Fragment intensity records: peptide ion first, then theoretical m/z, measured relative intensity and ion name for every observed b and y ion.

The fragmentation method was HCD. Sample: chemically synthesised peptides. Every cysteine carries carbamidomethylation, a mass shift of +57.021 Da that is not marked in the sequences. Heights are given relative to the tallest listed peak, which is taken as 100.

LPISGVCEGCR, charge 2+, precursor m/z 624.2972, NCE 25
<pre>
175.119, 2 y1
211.144, 34 b2
324.228, 12 b3
392.171, 5 y3
411.260, 8 b4
519.229, 9 y9^2
521.214, 3 y4
567.350, 7 b6
567.755, 100 y10^2
681.244, 20 y5
780.313, 7 y6
837.334, 27 y7
924.366, 66 y8
1037.450, 32 y9
1134.503, 8 y10
</pre>

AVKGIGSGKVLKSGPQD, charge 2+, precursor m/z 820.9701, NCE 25
<pre>
299.208, 13 b3
356.229, 22 b4
359.156, 27 y3
416.178, 16 y4
469.313, 41 b5
503.210, 24 y5
631.305, 33 y6
671.870, 53 y14^2
690.422, 10 b15^2
735.917, 100 y15^2
744.389, 27 y7
754.451, 81 b16^2
798.483, 18 b9
843.457, 18 y8
1010.636, 20 b11
1028.573, 12 y10
1115.605, 17 y11
1138.731, 36 b12
1172.627, 64 y12
1282.784, 12 b14
1342.733, 36 y14
</pre>

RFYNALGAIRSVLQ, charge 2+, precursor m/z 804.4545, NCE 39
<pre>
147.076, 89 y1
260.160, 49 y2
304.177, 16 b2
411.716, 18 b7^2
447.235, 5 b8^2
467.240, 15 b3
581.283, 19 b4
581.828, 59 b10^2
602.362, 11 y5
625.344, 41 b11^2
652.320, 28 b5
652.870, 6 y12^2
674.878, 32 b12^2
715.446, 15 y6
731.420, 37 b13^2
765.404, 35 b6
786.483, 7 y7
822.426, 48 b7
843.505, 47 y8
893.463, 100 b8
956.589, 36 y9
1006.547, 44 b9
1027.626, 36 y10
1141.669, 32 y11
1304.732, 62 y12
1451.801, 43 y13
</pre>

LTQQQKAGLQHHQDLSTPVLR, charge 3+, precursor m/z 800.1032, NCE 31
<pre>
175.119, 23 y1
484.324, 15 y4
583.320, 77 y10^2
617.339, 15 b11^2
651.849, 38 y11^2
672.404, 23 y6
685.868, 15 b12^2
749.897, 15 b13^2
785.488, 38 y7
800.931, 77 y14^2
807.411, 23 b14^2
836.450, 69 y15^2
900.515, 100 y8
964.527, 23 y17^2
1028.573, 77 y9
1165.632, 23 y10
1233.670, 23 b11
</pre>

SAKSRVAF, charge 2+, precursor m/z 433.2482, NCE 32
<pre>
159.076, 18 b2
166.086, 19 y1
237.123, 5 y2
265.656, 5 b5^2
315.190, 4 b6^2
350.709, 10 b7^2
354.214, 38 y6^2
374.203, 2 b4
389.732, 15 y7^2
492.293, 9 y4
530.305, 4 b5
579.325, 100 y5
629.373, 4 b6
700.410, 8 b7
707.420, 72 y6
778.457, 7 y7
</pre>

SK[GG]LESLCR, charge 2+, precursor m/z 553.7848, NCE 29
<pre>
175.119, 5 y1
330.177, 17 b2
335.150, 6 y2
443.261, 14 b3
448.234, 6 y3
510.269, 8 y7^2
535.266, 26 y4
572.304, 4 b4
659.336, 1 b5
664.308, 45 y5
777.392, 100 y6
</pre>

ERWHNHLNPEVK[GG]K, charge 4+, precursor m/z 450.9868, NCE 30
<pre>
147.113, 10 y1
286.151, 3 b2
305.148, 3 b4^2
357.711, 2 y5^2
362.170, 6 b5^2
363.178, 21 b8^3
389.251, 3 y2
395.528, 4 b9^3
430.699, 42 b6^2
487.241, 19 b7^2
488.319, 5 y3
539.804, 2 y8^2
544.263, 100 b8^2
552.278, 2 b12^3
557.966, 5 y12^3
592.789, 5 b9^2
609.289, 9 b4
657.310, 16 b10^2
706.845, 8 b11^2
714.414, 7 y5
723.332, 11 b5
860.391, 7 b6
973.475, 2 b7
1087.518, 4 b8
</pre>

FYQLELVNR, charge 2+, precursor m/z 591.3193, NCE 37
<pre>
175.119, 26 y1
289.162, 22 y2
311.139, 21 b2
388.230, 27 y3
439.198, 14 b3
501.314, 56 y4
552.282, 2 b4
630.357, 75 y5
743.441, 100 y6
871.500, 78 y7
1034.563, 12 y8
</pre>

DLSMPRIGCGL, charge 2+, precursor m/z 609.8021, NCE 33
<pre>
132.102, 18 y1
189.123, 5 y2
229.118, 34 b2
316.150, 26 b3
349.154, 2 y3
386.710, 10 y7^2
519.260, 2 y5
675.361, 3 y6
700.345, 2 b6
772.413, 100 y7
870.450, 2 b8
903.454, 16 y8
990.486, 44 y9
1030.481, 2 b9
</pre>